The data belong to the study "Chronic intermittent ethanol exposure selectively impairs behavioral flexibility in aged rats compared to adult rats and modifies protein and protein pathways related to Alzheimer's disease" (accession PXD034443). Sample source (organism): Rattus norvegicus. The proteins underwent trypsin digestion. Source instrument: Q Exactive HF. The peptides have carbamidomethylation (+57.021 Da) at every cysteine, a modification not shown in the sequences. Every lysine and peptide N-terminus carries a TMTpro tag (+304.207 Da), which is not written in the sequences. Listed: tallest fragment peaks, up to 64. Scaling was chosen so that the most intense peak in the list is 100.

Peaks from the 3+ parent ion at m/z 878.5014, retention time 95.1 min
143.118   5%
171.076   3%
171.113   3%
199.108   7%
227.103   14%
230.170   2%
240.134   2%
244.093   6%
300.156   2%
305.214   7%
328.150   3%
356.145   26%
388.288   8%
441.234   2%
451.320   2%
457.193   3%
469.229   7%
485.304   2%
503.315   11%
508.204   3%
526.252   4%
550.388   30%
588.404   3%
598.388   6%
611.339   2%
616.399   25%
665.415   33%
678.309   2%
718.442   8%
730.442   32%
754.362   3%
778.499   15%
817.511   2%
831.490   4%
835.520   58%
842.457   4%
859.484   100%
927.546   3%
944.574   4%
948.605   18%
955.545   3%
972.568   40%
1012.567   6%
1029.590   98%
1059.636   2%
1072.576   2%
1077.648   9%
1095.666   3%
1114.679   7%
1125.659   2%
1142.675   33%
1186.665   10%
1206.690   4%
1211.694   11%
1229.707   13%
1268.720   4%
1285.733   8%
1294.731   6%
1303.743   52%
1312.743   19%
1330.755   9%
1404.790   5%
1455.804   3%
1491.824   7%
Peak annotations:
143.118	internal LG-CO
171.113	internal LG
199.108	internal TP
227.103	internal PE
244.093	internal NE
300.156	internal ELG
305.214	cleaved tag
328.150	internal TPE
356.145	internal PEE
457.193	internal TPEE
469.229	internal PEEL
485.304	b2-H2O+
503.315	b2+
526.252	internal PEELG
550.388	y2+
588.404	a3+
598.388	b3-H2O+
616.399	b3+
665.415	y3+
718.442	internal GLDK
730.442	b4+
778.499	y4+
817.511	y5-H2O+
831.490	a5+
835.520	y5+
842.457	b5-NH3+
859.484	b5+
944.574	a6+
948.605	y6+
955.545	b6-NH3+
972.568	b6+
1012.567	b7-NH3+
1029.590	b7+
1059.636	y7-H2O+
1077.648	y7+
1114.679	a8+
1142.675	b8+
1206.690	y8+
1211.694	b9-H2O+
1229.707	b9+
1285.733	y9-H2O+
1303.743	y9+
1312.743	b10-H2O+
1330.755	b10+
1404.790	y10+
1491.824	y11+
Candidates, best first:
1) PTLNELGISTPEELGLDKV	99%
Calculated monoisotopic mass: 2632.4820 Da
Error: +0.1 ppm
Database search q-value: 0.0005
Neutral mass: 2632.482 Da
Residues the ladder does not order: P1-T2, K18-V19